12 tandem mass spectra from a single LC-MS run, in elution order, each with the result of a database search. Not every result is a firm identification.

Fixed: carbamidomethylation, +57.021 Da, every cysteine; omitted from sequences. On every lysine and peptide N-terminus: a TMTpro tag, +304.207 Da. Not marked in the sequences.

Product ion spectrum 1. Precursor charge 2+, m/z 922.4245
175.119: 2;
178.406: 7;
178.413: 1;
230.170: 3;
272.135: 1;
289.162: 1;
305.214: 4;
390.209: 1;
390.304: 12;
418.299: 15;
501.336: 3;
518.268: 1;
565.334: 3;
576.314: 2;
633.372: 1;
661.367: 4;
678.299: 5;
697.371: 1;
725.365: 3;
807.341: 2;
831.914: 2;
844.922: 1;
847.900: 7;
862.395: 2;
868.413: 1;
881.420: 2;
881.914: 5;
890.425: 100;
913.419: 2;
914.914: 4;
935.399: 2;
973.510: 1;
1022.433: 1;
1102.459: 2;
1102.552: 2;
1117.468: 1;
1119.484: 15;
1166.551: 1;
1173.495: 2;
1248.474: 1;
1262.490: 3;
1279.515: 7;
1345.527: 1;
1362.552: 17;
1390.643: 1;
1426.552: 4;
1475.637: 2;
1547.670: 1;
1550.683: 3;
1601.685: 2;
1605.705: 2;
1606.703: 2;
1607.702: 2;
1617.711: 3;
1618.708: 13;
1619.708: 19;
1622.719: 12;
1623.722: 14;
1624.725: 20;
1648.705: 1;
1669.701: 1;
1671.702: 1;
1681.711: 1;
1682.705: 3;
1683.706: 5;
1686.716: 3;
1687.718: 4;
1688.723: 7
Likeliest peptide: not identified

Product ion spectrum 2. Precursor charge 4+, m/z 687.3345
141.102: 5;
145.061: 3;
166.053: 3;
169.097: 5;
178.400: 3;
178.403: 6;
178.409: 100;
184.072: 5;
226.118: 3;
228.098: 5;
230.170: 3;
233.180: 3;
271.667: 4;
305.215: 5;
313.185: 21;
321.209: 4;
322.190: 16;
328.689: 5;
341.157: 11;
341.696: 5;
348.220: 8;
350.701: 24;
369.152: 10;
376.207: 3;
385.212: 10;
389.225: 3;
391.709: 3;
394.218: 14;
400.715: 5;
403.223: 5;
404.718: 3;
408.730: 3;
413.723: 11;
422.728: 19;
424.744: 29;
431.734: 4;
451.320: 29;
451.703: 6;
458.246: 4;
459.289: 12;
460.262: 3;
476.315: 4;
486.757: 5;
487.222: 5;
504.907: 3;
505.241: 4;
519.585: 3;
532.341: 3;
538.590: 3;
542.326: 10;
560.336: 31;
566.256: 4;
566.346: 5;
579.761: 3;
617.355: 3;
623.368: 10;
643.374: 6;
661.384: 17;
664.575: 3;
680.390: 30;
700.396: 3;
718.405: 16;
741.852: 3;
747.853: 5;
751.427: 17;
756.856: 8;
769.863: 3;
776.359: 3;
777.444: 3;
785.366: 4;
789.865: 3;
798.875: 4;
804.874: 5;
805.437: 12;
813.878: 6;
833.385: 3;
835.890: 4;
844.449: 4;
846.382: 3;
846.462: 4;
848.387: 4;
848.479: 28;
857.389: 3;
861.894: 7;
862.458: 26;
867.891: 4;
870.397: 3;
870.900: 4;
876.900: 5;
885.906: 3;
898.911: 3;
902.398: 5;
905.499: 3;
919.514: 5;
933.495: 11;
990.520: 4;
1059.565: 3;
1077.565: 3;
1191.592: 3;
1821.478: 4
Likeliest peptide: no peptide assigned

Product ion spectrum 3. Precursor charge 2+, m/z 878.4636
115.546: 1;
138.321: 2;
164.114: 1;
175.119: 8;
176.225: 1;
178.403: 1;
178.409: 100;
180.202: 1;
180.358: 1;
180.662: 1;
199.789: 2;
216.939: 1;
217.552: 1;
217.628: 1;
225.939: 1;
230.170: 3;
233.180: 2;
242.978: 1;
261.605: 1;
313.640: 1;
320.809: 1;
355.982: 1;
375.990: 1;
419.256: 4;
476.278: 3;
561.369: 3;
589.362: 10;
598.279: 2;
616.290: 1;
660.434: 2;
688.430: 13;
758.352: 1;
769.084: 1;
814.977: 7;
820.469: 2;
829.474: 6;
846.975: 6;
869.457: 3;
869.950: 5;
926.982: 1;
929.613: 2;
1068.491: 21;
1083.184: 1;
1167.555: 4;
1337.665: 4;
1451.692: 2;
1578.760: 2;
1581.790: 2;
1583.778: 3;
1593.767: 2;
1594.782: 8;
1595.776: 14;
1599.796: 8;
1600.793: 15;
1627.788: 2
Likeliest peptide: NGLVPSSSGTVYDR - 0.65
Peak identities: 175.119 y1, 419.256 b1, 476.278 b2, 561.369 a3, 589.362 b3, 660.434 a4, 688.430 b4, 869.457 p-H2O^2+, 869.950 p-NH3^2+, 1068.491 y10, 1167.555 y11, 1337.665 y13, 1581.790 b13

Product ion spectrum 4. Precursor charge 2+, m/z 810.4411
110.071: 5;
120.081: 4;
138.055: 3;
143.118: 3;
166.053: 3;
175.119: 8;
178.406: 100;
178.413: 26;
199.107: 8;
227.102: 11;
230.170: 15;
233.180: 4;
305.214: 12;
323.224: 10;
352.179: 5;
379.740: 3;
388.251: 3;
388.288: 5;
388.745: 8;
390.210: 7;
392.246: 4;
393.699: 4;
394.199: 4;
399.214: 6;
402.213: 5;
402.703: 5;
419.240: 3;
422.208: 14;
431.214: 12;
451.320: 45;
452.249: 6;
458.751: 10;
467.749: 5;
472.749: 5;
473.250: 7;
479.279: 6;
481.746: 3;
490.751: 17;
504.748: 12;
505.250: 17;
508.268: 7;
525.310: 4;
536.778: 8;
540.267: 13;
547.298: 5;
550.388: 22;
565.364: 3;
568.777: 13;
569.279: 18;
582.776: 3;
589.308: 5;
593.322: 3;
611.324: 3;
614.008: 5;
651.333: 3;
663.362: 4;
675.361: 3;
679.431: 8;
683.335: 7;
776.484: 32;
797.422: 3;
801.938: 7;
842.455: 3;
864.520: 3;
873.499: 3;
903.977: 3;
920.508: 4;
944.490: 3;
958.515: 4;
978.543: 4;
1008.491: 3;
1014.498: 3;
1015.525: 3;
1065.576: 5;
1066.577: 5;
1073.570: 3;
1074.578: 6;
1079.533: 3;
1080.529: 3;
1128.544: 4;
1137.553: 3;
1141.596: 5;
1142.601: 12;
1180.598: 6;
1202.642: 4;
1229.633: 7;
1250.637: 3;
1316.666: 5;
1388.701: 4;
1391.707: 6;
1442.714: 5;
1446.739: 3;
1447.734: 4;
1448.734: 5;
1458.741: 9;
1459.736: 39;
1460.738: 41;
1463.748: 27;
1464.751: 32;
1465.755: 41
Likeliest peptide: SSPSPALEQPFR - 0.50
Peak identities: 120.081 imm. F, 175.119 y1, 305.214 tag ion, 392.246 b1, 402.213 y3-NH3, 419.240 y3, 479.279 b2, 547.298 y4, 663.362 b4, 842.455 y7-H2O, 1073.570 b8, 1141.596 y10

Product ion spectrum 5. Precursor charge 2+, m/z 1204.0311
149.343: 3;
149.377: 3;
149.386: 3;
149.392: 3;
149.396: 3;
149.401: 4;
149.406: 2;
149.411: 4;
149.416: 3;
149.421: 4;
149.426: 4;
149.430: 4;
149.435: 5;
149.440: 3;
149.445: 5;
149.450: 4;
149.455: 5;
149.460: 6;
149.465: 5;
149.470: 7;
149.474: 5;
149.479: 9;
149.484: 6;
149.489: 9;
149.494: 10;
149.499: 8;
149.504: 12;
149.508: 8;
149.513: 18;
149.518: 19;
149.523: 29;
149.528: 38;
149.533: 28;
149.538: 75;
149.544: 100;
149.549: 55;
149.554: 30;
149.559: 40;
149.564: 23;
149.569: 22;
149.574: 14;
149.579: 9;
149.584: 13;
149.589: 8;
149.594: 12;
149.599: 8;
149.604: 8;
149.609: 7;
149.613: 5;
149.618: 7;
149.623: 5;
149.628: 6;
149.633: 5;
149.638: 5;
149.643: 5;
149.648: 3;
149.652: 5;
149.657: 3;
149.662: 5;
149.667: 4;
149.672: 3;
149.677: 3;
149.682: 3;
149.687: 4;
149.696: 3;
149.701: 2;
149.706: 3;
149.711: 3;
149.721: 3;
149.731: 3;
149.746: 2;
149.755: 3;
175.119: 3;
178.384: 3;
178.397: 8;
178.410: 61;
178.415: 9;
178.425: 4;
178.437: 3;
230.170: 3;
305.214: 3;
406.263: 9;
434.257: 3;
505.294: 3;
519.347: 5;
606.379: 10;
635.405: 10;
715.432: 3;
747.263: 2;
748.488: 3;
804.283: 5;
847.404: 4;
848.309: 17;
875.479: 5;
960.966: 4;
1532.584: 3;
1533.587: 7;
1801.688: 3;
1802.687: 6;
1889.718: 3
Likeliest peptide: unidentified

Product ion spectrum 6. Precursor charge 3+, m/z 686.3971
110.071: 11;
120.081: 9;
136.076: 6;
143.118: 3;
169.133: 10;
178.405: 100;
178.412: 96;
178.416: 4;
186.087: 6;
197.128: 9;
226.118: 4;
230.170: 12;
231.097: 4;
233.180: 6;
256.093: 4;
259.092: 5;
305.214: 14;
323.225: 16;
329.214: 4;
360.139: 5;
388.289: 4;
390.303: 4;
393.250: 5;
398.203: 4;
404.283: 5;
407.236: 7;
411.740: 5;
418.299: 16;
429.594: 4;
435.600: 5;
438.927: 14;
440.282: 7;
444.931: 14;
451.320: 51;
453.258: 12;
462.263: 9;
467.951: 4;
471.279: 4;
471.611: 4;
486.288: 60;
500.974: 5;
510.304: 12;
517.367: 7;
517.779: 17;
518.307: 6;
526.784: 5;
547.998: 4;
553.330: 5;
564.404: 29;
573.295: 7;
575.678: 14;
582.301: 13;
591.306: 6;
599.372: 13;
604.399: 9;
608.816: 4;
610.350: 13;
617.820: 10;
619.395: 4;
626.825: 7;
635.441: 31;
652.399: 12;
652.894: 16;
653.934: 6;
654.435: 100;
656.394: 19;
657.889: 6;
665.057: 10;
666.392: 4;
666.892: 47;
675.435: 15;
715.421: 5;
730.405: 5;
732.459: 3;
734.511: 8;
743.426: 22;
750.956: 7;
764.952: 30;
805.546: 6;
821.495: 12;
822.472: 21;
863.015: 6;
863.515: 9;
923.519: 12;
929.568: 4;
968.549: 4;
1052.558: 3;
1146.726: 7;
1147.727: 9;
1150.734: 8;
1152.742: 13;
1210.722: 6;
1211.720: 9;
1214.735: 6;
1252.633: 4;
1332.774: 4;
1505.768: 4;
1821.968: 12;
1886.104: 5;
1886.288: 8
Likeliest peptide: no peptide assigned

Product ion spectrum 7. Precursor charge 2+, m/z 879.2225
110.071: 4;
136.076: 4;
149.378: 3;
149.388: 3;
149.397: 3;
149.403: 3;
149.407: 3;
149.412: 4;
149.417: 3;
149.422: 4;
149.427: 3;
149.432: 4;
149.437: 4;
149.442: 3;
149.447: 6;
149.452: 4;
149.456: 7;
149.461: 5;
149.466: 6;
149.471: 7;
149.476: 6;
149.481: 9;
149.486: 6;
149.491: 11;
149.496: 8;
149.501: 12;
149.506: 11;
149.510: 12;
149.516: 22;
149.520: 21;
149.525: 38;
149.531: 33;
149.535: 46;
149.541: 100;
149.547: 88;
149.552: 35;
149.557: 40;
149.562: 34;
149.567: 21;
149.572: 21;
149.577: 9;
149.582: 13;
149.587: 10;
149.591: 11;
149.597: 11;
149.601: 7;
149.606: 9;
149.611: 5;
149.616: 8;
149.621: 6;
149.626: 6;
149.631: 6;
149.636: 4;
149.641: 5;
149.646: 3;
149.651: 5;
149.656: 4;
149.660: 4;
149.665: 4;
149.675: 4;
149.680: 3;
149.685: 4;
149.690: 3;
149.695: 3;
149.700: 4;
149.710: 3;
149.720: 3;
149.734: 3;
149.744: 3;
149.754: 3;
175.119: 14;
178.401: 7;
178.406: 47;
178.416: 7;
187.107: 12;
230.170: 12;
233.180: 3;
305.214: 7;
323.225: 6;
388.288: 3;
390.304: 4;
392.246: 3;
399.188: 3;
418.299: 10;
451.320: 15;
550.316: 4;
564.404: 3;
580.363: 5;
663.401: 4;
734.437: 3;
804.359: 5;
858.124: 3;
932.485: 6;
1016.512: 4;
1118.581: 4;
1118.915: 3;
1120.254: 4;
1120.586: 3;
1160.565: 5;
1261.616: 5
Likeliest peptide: no reliable match

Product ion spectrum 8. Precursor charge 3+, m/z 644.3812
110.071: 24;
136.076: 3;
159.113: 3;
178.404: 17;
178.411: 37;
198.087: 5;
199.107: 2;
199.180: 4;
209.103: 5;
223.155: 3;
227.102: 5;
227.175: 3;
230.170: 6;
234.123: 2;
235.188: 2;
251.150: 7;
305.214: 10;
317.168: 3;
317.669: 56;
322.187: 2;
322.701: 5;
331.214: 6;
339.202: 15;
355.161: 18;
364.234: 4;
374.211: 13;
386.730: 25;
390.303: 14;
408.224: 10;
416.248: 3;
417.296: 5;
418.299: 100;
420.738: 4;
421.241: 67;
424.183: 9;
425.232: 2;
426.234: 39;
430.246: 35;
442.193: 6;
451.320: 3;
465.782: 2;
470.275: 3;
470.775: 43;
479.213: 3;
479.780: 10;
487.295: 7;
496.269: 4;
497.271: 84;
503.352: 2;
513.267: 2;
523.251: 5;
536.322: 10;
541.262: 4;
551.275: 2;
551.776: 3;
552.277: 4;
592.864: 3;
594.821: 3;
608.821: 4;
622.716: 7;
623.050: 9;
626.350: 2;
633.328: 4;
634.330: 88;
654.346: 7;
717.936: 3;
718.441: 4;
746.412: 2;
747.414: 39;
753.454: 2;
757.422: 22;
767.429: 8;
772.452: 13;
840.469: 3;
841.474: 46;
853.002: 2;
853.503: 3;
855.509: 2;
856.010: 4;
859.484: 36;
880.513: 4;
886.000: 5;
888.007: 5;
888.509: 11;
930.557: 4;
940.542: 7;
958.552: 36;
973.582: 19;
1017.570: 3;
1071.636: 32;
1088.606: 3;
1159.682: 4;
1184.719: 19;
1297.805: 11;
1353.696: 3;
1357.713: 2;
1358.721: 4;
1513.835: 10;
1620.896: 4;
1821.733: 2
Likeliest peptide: unknown

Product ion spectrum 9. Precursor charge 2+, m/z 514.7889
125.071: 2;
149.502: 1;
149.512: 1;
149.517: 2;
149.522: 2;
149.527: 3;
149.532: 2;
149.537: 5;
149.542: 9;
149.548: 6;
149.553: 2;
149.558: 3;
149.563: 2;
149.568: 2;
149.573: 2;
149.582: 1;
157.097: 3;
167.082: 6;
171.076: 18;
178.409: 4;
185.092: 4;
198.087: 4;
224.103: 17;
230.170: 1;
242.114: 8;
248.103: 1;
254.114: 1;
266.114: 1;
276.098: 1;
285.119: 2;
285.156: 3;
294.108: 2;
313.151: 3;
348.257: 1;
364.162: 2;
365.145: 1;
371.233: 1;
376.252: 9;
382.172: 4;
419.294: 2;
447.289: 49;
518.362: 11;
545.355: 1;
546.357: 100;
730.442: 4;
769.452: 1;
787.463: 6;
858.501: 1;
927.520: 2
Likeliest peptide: no peptide assigned

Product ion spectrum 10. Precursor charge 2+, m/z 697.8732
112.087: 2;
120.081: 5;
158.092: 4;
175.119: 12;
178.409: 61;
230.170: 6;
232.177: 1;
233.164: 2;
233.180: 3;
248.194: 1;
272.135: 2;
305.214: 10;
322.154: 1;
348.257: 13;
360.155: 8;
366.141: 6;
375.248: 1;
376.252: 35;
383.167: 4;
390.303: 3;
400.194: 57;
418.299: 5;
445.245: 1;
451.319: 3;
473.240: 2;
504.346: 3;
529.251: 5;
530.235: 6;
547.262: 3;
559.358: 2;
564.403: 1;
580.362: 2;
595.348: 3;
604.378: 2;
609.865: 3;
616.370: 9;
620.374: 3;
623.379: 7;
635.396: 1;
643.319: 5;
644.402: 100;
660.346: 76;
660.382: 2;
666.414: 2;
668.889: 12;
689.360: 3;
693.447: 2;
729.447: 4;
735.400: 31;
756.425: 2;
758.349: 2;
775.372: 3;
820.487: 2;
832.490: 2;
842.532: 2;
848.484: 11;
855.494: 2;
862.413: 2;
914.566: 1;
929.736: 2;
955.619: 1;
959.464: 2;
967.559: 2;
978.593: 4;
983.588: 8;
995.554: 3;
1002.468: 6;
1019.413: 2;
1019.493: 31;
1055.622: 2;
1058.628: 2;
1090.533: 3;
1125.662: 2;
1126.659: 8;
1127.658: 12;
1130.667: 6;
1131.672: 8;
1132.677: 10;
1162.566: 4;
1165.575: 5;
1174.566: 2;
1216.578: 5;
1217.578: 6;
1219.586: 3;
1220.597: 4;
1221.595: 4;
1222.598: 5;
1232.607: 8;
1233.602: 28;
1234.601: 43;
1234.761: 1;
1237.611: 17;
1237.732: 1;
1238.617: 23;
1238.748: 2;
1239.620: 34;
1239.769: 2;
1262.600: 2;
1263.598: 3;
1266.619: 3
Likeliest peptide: no reliable match

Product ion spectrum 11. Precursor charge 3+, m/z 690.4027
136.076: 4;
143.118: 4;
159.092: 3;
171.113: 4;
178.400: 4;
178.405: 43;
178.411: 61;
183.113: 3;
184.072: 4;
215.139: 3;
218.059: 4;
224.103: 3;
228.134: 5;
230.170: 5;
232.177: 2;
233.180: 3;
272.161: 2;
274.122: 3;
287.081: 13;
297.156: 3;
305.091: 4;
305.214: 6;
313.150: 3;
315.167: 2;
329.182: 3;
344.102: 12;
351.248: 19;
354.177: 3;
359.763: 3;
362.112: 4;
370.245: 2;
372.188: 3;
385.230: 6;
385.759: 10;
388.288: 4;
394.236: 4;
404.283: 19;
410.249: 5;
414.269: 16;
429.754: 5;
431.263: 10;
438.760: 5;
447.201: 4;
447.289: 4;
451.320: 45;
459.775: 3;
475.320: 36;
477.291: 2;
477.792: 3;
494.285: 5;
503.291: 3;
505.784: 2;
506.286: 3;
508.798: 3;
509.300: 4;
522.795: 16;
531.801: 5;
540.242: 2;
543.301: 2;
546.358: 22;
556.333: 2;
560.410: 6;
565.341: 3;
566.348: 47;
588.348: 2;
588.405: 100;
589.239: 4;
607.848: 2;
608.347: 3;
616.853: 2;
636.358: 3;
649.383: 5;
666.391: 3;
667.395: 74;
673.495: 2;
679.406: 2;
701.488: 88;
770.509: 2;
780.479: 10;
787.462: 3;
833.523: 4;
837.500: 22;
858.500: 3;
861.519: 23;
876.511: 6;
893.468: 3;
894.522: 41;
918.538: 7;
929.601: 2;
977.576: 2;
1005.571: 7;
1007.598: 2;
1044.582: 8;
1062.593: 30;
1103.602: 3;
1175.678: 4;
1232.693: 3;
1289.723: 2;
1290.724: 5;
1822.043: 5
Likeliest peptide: no reliable match

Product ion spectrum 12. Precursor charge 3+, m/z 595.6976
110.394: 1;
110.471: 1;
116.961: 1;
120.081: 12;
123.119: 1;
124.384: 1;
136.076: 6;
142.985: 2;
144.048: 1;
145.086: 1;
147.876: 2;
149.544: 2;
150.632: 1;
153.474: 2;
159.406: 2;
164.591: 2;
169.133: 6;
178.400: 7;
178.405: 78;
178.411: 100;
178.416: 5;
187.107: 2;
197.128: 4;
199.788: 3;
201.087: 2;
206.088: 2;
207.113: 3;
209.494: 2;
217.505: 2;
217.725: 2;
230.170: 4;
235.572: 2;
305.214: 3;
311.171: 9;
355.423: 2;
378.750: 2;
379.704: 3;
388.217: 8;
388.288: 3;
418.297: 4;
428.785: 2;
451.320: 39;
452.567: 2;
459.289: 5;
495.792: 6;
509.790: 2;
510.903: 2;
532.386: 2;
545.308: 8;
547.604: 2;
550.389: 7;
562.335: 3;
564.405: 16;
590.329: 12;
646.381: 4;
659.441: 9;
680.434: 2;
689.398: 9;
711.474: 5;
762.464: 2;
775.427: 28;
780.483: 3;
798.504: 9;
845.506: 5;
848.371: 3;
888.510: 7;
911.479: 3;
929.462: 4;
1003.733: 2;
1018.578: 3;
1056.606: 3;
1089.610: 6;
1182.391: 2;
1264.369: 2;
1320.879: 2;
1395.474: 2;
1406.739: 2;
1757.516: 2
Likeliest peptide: LGGNEIVSFLK - 0.99
Bond coverage: 8 of 10
Order not fixed by the main ion series: G2-N4
Peak identities: 120.081 imm. F, 305.214 tag ion, 418.297 b1, 451.320 y1, 564.405 y2, 646.381 b4, 711.474 y3, 775.427 b5, 798.504 y4, 888.510 b6, 1056.606 b8-H2O

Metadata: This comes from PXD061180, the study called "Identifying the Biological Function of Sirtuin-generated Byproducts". Organism: Homo sapiens. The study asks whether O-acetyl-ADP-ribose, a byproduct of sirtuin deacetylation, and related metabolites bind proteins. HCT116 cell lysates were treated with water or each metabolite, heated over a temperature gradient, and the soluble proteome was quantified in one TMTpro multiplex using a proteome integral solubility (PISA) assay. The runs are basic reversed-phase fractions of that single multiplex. Sample conditions: strain: HCT116; material: cell lysate; extract: soluble fraction after 48-58 °C heat gradient; multiplexed treatments: water control, O-acetyl-ADP-ribose, ADP-ribose, nicotinamide, NAD, AMP (1 mM each). Protein cleavage by trypsin. The mass spectrometer used was Orbitrap Fusion Lumos, with HCD as the fragmentation method.